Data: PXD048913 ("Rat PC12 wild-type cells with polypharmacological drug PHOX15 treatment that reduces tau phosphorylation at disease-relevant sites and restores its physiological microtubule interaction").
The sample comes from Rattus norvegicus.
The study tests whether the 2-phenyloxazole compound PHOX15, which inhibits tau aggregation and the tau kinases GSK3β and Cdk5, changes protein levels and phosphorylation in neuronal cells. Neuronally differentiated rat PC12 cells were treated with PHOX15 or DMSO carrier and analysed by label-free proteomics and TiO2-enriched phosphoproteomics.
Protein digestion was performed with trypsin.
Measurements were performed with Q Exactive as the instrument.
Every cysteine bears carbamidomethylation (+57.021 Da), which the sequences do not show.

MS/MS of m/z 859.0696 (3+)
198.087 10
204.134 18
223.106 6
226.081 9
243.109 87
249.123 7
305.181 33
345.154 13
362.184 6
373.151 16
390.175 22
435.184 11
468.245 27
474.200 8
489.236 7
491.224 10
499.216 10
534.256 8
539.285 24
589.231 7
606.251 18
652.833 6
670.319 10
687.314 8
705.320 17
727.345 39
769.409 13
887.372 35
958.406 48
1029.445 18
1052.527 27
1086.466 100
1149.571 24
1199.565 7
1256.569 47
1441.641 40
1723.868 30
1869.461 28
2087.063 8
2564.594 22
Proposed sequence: (+43.01)-QAFTDVATGSLGQGLGAACGMAYTGK
Conf.: 0.85
Modifications: carbamylation on the N-terminus
Molecular formula: C108H171N31O38S2
Cleavages seen: 18 of 25
Taxon: Rattus norvegicus
Neutral mass: 2574.187 Da
Peak annotations:
198.087 10 ?
204.134 18 y2
223.106 6 ?
226.081 9 b2-NH3
243.109 87 b2
249.123 7 int FT
305.181 33 y3
345.154 13 ?
362.184 6 a3
373.151 16 b3-NH3
390.175 22 b3
435.184 11 y8-H2O^2
468.245 27 y4
474.200 8 b4-NH3
489.236 7 ?
491.224 10 b4
499.216 10 ?
534.256 8 ?
539.285 24 y5
589.231 7 b5-NH3
606.251 18 b5
652.833 6 ?
670.319 10 y6
687.314 8 b6-H2O
705.320 17 b6
727.345 39 y7
769.409 13 ?
887.372 35 y8
958.406 48 y9
1029.445 18 y10
1052.527 27 ?
1086.466 100 y11
1149.571 24 ?
1199.565 7 y12
1256.569 47 y13
1441.641 40 y15
1723.868 30 ?
1869.461 28 ?
2087.063 8 ?
2564.594 22 ?